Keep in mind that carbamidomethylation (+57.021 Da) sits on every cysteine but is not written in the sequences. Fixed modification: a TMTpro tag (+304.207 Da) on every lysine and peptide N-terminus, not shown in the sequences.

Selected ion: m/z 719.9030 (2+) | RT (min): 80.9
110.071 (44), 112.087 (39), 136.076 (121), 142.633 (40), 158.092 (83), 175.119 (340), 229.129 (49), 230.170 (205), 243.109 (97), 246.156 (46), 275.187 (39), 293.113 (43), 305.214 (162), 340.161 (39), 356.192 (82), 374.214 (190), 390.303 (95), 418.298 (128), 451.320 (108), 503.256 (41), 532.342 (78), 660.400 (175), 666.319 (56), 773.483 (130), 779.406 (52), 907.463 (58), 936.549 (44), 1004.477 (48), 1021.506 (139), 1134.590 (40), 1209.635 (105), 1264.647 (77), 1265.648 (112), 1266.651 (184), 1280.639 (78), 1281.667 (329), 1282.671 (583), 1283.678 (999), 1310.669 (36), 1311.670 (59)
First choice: INQLYEQAR
Reliability: 0.99
Modified residues: only the fixed ones | Formula: C57[13C]7H104N16[15N]2O19 | Mass error: +1.0 ppm | Bond coverage: 8 of 8 | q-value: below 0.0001 | From protein: Fermitin family homolog 1 (FERMT1, Q9BQL6) | Location: 289-297 | Organism: Homo sapiens | Neutral mass: 1437.791 Da | Order taken from the database: none
What each peak is: [(112.087, "immonium R-NH3"), (136.076, "immonium Y"), (158.092, "y1-NH3"), (175.119, "y1"), (229.129, "y2-NH3"), (246.156, "y2"), (305.214, "cleaved tag"), (356.192, "internal NQL"), (374.214, "y3"), (390.303, "a1"), (418.298, "b1"), (503.256, "y4"), (532.342, "b2"), (660.400, "b3"), (666.319, "y5"), (773.483, "b4"), (779.406, "y6"), (907.463, "y7"), (936.549, "b5"), (1004.477, "y8-NH3"), (1021.506, "y8")]

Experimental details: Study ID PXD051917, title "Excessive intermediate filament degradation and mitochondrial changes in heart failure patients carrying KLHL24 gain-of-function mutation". The material is from Homo sapiens. Proteolytic enzyme: trypsin. The mass spectrometer used was Orbitrap Exploris 480, with HCD as the fragmentation method.